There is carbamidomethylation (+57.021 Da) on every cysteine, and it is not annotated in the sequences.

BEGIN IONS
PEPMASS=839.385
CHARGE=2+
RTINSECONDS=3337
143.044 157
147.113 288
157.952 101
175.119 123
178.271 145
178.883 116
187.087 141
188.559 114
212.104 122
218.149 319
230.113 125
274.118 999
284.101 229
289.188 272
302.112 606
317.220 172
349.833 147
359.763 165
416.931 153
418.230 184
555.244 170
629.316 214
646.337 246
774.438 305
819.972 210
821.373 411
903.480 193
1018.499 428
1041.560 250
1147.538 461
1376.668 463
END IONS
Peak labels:
147.113: y1 +K
218.149: y2 +A
289.188: y3 +A
418.230: y4 +E
646.337: y6 +EV
774.438: y7 +K
903.480: y8 +E
1018.499: y9 +D
1147.538: y10 +E
1376.668: y12 +TQ
302.112: b2 +DW
629.316: y6-NH3
284.101: b2-H2O
274.118: a2
212.104: internal TQ-H2O
230.113: internal TQ
Match: DWTQEDEKEVEAAK (confidence 99%)
Calculated mass: 1676.7530 Da
Share of listed intensity explained: 68%
Bond coverage: 10 of 13
From protein: Succinate--CoA ligase [ADP-forming] subunit beta, mitochondrial (g.31321, A0A1B6FWG5)
Position in protein: 280-293
Observed mass: 1676.755 Da
Order not shown by the fragments: D1-W2, T3-Q4, E9-V10

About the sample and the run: Recorded for this sample: organism: Lepyronia quadrangularis; material: spermatostyles (pooled from several males); extract: SDS-PAGE gel slice, in-gel tryptic digest; fraction: gel slice 2. Digestion of the proteins employed trypsin. The spectra were recorded on Orbitrap Fusion Lumos.